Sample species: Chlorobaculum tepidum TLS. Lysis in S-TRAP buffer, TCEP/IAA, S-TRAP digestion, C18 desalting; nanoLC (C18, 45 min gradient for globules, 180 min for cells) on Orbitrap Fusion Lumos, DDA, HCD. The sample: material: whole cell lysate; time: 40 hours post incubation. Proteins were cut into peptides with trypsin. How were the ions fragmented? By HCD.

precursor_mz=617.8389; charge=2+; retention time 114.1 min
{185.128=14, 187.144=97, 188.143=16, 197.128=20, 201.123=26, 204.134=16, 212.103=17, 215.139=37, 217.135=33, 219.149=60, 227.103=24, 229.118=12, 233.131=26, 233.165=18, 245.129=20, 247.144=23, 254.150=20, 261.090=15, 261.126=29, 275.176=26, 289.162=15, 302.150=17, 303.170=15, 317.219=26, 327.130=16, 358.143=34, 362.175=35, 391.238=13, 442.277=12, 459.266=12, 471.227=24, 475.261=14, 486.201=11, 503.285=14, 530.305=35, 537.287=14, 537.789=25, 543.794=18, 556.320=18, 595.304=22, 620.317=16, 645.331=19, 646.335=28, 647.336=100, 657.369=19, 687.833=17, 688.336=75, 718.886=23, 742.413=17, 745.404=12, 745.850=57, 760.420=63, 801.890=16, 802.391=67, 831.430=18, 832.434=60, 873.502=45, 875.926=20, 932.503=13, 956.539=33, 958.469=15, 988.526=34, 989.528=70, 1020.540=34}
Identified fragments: a2 (187.144); b2-H2O (197.128); y2 (204.134); b2 (215.139); y3 (317.219); b3 (362.175); b4 (475.261); y5 (503.285); y7 (647.336); y8-H2O (742.413); y8 (760.420); y9 (873.502); y10-CH4SO (956.539); y10 (1020.540)
Top hit: TIM[+15.9949]LLGSGELGK
Confidence in the match: 99%
PTMs: oxidation on M3; Intensity explained: 30%; Protein: Formate-dependent phosphoribosylglycinamide formyltransferase (purT, Q8KDJ0); Position in protein: 4-15; Species: Chlorobaculum tepidum; Precursor neutral mass: 1233.663 Da; Stretches of unproven order: T1-I2, G6-S7, G8-E9, G11-K12